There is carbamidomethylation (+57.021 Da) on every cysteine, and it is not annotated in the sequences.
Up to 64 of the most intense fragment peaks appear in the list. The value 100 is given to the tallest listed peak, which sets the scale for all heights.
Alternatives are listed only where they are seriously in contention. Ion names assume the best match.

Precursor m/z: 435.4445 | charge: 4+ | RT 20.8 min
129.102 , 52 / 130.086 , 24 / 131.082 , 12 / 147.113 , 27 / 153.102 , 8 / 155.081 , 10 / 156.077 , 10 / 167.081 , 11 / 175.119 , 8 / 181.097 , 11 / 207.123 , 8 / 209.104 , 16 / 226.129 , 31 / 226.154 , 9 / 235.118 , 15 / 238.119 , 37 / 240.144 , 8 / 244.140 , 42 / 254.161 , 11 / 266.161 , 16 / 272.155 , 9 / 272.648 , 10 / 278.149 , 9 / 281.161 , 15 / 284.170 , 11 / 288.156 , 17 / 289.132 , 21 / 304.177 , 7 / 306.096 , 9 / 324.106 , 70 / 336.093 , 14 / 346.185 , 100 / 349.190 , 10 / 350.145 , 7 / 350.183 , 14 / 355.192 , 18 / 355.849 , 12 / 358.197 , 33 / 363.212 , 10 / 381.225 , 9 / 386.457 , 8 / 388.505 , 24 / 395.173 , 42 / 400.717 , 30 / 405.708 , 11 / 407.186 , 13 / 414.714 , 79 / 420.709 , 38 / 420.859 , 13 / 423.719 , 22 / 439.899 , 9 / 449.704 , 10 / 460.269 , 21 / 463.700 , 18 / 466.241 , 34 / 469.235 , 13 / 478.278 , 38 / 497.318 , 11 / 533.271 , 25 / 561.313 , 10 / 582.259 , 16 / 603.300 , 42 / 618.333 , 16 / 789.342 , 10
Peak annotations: 147.113 [y(1)] | 284.170 [y(2)] | 381.225 [y(3)] | 478.278 [y(4)] | 407.186 [y(7) 2+] | 324.106 [b(2)] | 289.132 [b(4) 2+] | 789.342 [b(6)] | 395.173 [b(6) 2+] | 463.700 [b(7) 2+] | 129.102 [y(1)-H2O] | 130.086 [y(1)-NH3] | 266.161 [y(2)-H2O] | 363.212 [y(3)-H2O] | 460.269 [y(4)-H2O] | 561.313 [y(5)-H3PO4] | 281.161 [y(5)-H3PO4 2+] | 618.333 [y(6)-H3PO4] | 350.145 [y(6)-NH3 2+] | 358.197 [y(7)-H3PO4 2+] | 226.129 [b(2)-H3PO4] | 306.096 [b(2)-H2O] | 240.144 [b(4)-H3PO4 2+] | 346.185 [b(6)-H3PO4 2+] | 414.714 [b(7)-H3PO4 2+] | 582.259 [b(10)-H3PO4 2+] | 155.081 [int(PG)] | 207.123 [int(HP-CO)] | 235.118 [int(HP)] | 254.161 [int(PR)] | 336.093 [int(PGT[+79.9663])] | 466.241 [int(PRPD)] | 603.300 [int(PRPDH)]
Suggested sequence: RS[+79.9663]PRPDHPGT[+79.9663]PPHK (prob. 99%)
PTMs: phosphorylation on S2 and phosphorylation on T10
Elemental formula: C68H109N25O25P2
Precursor error: -0.7 ppm
Matched intensity: 63%
Bond coverage: 8 of 13
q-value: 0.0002
From protein: Wee1-like protein kinase (WEE1, P30291)

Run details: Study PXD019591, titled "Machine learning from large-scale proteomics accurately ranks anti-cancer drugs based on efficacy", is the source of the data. The sample under study is from Homo sapiens. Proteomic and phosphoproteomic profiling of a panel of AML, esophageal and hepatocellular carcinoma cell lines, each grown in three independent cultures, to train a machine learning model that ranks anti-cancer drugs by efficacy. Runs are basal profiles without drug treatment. Experimental condition: material: cancer cell line. Proteolytic enzyme: trypsin. Mass spectrometer: Q Exactive Plus. Fragmentation method: HCD.